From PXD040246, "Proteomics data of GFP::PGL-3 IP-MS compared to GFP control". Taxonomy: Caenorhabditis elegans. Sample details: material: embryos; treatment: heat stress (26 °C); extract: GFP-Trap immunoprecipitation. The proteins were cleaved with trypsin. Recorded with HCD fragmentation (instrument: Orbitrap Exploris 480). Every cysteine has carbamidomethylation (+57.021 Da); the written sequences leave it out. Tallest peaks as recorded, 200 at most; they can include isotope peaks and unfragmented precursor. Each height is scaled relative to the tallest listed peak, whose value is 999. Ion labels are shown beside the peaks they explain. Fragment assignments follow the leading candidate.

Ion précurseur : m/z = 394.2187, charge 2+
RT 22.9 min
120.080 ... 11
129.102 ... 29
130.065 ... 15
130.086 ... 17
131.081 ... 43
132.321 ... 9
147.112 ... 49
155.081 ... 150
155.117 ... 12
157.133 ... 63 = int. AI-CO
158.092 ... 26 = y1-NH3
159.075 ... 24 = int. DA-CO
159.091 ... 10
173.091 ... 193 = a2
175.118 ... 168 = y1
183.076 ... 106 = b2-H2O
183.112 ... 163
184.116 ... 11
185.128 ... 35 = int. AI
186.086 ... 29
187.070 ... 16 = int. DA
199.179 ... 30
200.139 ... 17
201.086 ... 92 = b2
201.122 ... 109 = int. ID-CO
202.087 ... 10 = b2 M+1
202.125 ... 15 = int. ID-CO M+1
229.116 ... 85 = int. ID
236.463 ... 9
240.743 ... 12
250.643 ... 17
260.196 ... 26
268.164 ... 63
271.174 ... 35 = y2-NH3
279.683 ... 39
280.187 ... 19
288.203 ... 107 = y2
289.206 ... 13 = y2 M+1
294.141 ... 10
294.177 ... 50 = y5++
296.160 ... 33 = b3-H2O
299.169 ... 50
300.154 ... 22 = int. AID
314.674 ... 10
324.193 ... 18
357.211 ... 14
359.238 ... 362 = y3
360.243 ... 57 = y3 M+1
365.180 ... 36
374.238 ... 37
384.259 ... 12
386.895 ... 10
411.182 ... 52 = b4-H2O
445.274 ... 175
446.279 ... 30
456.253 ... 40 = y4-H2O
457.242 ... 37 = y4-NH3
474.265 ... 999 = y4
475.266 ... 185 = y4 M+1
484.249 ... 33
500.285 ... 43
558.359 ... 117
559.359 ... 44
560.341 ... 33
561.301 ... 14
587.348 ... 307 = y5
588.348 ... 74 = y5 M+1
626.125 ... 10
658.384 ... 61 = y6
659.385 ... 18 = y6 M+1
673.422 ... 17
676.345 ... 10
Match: EAIDALR (99%)
Monoisotopic mass: 786.4236 Da; Intensity explained: 69%; Bonds covered: 6 of 6; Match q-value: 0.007; Observed mass: 786.423 Da